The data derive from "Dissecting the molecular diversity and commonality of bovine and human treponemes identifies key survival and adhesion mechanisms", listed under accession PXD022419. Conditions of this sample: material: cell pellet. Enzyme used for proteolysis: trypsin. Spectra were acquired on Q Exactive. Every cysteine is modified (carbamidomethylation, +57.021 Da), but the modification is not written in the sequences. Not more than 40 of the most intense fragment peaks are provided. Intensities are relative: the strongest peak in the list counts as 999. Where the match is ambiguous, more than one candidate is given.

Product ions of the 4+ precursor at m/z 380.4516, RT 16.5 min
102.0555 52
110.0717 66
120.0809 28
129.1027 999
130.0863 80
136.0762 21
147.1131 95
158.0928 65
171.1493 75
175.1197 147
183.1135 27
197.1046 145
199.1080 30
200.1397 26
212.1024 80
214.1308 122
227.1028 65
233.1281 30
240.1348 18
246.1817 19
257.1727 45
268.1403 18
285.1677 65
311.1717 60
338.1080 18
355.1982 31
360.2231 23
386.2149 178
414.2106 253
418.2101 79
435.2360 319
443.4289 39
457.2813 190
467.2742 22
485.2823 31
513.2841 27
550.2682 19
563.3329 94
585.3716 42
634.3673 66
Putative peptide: GRAEVNGSNAKPYR (confident)
PTMs: none | Calculated mass: 1517.7699 Da | Precursor mass error: +4.9 ppm | Matched intensity: 45% | Bond coverage: 8 of 13 | Source protein: Large ribosomal subunit protein uL4 (rplD, A0A0B7H216) | Protein positions: 52-65 | Order not shown by the fragments: G1-R2, N6-N9, P12-Y13
Ions assigned: y1 at 175.1197 | y3 at 435.2360 | y4 at 563.3329 | y5 at 634.3673 | b2 at 214.1308 | b3 at 285.1677 | b4 at 414.2106 | b5 at 513.2841 | y1-NH3 at 158.0928 | y3-NH3 at 418.2101 | b2-NH3 at 197.1046 | b3-NH3 at 268.1403 | a3 at 257.1727 | a4 at 386.2149 | a5 at 485.2823 | immonium E at 102.0555 | immonium Y at 136.0762